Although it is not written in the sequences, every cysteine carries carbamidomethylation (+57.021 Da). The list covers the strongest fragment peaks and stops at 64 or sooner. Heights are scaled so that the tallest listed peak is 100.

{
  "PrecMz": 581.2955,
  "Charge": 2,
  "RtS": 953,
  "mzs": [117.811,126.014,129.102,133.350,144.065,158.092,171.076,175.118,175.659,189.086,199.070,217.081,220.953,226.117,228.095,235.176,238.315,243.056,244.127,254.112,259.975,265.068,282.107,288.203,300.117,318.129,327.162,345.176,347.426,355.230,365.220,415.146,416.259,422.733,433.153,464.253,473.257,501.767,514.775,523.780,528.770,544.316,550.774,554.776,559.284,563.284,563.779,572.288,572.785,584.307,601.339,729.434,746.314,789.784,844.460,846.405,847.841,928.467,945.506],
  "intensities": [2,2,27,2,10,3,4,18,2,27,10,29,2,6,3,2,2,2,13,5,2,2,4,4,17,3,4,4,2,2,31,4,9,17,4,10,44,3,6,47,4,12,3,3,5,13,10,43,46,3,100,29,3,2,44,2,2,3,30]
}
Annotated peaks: {"175.118": "y1 +R", "288.203": "y2 +L", "416.259": "y3 +Q", "544.316": "y4 +Q", "601.339": "y5 +G", "729.434": "y6 +K", "365.220": "y6++", "844.460": "y7 +D", "422.733": "y7++", "945.506": "y8 +T", "473.257": "y8++", "523.780": "y9++ +T", "217.081": "b2 +DT", "318.129": "b3 +T", "433.153": "b4 +D", "158.092": "y1-NH3", "584.307": "y5-NH3", "464.253": "y8-H2O++", "514.775": "y9-H2O++", "199.070": "b2-H2O", "300.117": "b3-H2O", "415.146": "b4-H2O", "189.086": "a2", "572.288": "parent-H2O++", "572.785": "parent-NH3++", "244.127": "internal DK", "327.162": "internal TDK-H2O", "345.176": "internal TDK"}
ID: DTTDKGQQLR (firm, 99%)
Chemical formula: C46H80N16O19
Error: -1.8 ppm
Intensity explained: 82%
Backbone bonds with an ion: 9 of 9
Protein match: Translation initiation factor eIF2B subunit epsilon (EIF2B5, Q13144)
Measured neutral mass: 1160.576 Da
Order not shown by the fragments: none

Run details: Material from Homo sapiens was analysed. The sample was digested using trypsin. Fragmentation technique: HCD.